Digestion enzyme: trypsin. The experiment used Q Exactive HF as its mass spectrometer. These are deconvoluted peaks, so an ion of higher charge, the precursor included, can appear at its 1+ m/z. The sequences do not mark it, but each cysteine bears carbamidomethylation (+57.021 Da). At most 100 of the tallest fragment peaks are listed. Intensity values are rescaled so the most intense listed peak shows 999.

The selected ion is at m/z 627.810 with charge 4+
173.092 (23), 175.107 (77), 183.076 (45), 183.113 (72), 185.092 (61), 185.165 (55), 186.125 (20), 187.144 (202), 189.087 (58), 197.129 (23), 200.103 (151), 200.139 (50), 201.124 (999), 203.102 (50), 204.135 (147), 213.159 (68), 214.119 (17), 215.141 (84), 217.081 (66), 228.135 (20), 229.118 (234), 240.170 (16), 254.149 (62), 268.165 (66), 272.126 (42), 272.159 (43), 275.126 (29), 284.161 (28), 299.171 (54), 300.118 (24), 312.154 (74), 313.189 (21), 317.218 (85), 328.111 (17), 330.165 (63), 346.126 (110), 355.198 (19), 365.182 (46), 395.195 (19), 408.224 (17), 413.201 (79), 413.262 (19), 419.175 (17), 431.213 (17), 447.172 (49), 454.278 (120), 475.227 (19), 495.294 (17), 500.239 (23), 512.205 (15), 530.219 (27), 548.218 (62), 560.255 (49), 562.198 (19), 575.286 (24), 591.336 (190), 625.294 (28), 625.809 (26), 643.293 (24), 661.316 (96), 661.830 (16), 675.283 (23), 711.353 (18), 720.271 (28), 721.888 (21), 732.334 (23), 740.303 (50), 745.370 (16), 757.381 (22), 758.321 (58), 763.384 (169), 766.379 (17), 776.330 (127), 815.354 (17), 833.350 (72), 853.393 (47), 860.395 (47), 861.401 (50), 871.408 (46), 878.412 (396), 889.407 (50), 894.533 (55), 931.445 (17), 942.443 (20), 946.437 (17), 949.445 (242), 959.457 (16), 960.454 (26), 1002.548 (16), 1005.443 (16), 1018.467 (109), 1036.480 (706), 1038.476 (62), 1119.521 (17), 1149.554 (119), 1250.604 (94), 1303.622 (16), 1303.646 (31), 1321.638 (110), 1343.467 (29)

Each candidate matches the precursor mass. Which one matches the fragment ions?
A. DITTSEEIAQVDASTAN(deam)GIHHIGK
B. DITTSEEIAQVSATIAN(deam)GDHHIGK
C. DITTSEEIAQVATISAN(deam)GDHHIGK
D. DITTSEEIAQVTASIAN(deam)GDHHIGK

Answer: C (DITTSEEIAQVATISAN(deam)GDHHIGK). Looking at matched b and y ions, we get 12 for A, 16 for B, 20 for C and 18 for D.

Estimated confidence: 99%
Annotated peaks: 173.092 internal AT | 175.107 internal TT-CO | 185.092 internal TT-H2O | 186.125 y2-H2O | 187.144 internal IT-CO | 189.087 internal TS | 197.129 internal IT-H2O | 200.103 internal AQ | 200.139 internal QV-CO | 201.124 a2 | 203.102 internal TT | 204.135 y2 | 215.141 internal IT | 217.081 internal SE | 228.135 internal QV | 229.118 b2 | 254.149 internal VAT-H2O | 272.159 internal VAT | 275.126 internal HH | 299.171 internal AQV | 312.154 b3-H2O | 313.189 internal IAQ | 317.218 y3 | 328.111 internal SEE-H2O | 330.165 b3 | 346.126 internal SEE | 413.201 b4-H2O | 419.175 internal TTSE | 431.213 b4 | 447.172 internal TSEE | 454.278 y4 | 475.227 y9++ | 500.239 b5-H2O | 575.286 y11++ | 591.336 y5 | 625.809 y12++ | 745.370 y7-H2O | 758.321 b7-H2O | 763.384 y7 | 766.379 y15-NH3++ | 776.330 b7 | 860.395 y8-H2O | 861.401 y8-H2O 13C | 871.408 b8-H2O | 878.412 y8 | 889.407 b8 | 931.445 y9-H2O | 942.443 b9-H2O | 949.445 y9 | 960.454 b9 | 1018.467 y10-H2O | 1036.480 y10 | 1149.554 y11 | 1250.604 y12 | 1303.646 y13-H2O | 1321.638 y13